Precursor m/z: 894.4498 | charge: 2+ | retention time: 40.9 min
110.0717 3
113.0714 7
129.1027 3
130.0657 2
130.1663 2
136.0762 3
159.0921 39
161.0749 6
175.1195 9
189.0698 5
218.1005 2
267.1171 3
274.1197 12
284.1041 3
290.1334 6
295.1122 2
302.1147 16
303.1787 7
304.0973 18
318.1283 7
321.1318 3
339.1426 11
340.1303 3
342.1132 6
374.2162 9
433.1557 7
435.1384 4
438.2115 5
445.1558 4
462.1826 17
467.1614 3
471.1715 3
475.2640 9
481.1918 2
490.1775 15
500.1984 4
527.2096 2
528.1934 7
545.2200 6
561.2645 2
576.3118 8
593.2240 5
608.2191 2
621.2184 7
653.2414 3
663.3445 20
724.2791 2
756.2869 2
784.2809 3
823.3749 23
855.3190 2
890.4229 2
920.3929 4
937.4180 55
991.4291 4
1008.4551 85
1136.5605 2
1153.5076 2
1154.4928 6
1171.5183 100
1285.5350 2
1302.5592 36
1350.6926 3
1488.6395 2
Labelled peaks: y5 = 561.2645, y8 = 890.4229, y10 = 1136.5605, y12 = 1350.6926, b3 = 339.1426, b4 = 438.2115, b3-H2O = 321.1318, Imm-H = 110.0717
Peptide call: SNHVTLFVDTINNDKA
Conf.: highly likely, 90%
Alternatives: none
Elemental formula: C77H122N22O27
Cleavages seen: 5 of 15
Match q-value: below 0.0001
Measured neutral mass: 1786.885 Da
Order not fixed by the main ion series: S1-H3, T5-L6, F7-V8, D9-I11, N12-A16

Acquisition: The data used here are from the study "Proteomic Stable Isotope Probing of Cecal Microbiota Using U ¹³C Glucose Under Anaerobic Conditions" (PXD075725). The sample: organism: mouse cecal microbiota; treatment: 100% U-13C glucose labelling; medium: deoxygenated M9 medium with 0.3 g/L sodium thioglycolate; setting: anaerobic incubation. The peptides come from proteins digested with trypsin. Instrument used: Orbitrap Fusion Lumos. Fragmentation used: HCD.